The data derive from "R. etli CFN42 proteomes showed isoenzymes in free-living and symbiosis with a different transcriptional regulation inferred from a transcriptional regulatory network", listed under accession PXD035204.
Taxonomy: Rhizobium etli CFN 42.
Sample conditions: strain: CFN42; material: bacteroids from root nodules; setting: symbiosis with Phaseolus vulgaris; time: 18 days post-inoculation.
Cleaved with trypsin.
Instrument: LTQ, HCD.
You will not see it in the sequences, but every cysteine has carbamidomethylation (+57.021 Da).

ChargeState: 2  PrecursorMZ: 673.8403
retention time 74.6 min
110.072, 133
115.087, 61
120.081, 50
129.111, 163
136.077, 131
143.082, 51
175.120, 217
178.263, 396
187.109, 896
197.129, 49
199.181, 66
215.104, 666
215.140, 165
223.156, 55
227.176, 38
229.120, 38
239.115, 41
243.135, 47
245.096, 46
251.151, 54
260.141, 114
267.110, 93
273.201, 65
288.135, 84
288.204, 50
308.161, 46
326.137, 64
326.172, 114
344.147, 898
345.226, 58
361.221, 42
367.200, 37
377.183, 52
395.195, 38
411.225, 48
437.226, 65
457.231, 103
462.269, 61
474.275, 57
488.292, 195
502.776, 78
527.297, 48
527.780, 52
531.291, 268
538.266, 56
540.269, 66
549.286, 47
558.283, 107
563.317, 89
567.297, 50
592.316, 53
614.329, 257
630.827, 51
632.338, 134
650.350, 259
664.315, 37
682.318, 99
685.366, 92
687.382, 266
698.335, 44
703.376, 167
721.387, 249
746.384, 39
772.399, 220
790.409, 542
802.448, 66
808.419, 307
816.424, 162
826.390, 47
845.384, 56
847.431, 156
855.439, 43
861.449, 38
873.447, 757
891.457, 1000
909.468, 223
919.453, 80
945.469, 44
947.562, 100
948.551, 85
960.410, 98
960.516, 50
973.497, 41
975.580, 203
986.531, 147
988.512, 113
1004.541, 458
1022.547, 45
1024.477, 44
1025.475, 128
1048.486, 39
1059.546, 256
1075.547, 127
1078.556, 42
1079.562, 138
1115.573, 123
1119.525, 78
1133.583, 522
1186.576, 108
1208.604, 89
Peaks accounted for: [(175.120, "y1 +R"), (288.204, "y2 +L"), (802.448, "y7"), (988.512, "y9 +GE"), (1059.546, "y10 +A"), (288.135, "b2 +TW"), (260.141, "a2")]
Best candidate: TWAGETQSTPLR
Certainty: highly likely
PTMs: none | Calculated monoisotopic mass: 1345.6626 Da | Precursor error: +2.5 ppm | Matched intensity: 6% | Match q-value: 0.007 | From protein: Probable oxidoreductase protein (RHE_CH01427, Q2KAA6) | Location: 170-181 | Taxon: Rhizobium etli | Order not fixed by the main ion series: T1-W2, G4-E5, T6-P10
Looks chimeric with: HIDTASGYDNEEGVGEGIR/3 at m/z 673.64, with b2 251.151, y3 345.226, y5 531.291, b5 538.266, b7 682.318, y7 687.382, y8 816.424, b8 845.384, y9 945.469, b9 960.410